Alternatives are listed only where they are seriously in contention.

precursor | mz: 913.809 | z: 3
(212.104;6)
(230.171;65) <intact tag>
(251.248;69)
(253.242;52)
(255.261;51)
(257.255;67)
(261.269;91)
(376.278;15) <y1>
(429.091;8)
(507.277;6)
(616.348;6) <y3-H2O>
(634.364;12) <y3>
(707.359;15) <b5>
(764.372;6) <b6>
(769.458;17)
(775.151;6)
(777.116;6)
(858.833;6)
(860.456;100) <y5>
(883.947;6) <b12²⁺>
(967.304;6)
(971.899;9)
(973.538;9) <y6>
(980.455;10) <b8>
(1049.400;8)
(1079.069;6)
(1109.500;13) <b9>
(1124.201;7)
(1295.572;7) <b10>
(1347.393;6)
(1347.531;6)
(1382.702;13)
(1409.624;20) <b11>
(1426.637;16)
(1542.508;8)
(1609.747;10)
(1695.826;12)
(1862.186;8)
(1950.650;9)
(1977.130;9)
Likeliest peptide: (+229.16)-GAFSDGSEEWNK(+229.16)IPEEEK(+229.16) (very strong)
Calculated mass: 2738.4008 Da
Intensity explained: 35%
Backbone bonds with an ion: 10 of 17
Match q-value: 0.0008
Protein: Calpain-5 (MGAL_10B035565, A0A8B6C5I5)
Protein's organism: Mytilus galloprovincialis
Observed mass: 2738.405 Da
Order taken from the database: G1-D5, S7-E8, P14-E15

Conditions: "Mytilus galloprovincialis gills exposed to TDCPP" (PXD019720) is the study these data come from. Species sampled: Mytilus galloprovincialis. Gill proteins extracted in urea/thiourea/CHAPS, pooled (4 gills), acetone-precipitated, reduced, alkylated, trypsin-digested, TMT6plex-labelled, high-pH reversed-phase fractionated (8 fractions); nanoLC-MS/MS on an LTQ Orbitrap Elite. Conditions of this sample: run type: fraction series; material: gills; mixed conditions: control, solvent control (acetone) and TDCPP 10 µg/L at 7 and 28 days; extract: high pH reversed-phase peptide fraction; fraction: fraction 3. Proteins were proteolysed with trypsin. Mass spectrometer used: LTQ Orbitrap Elite.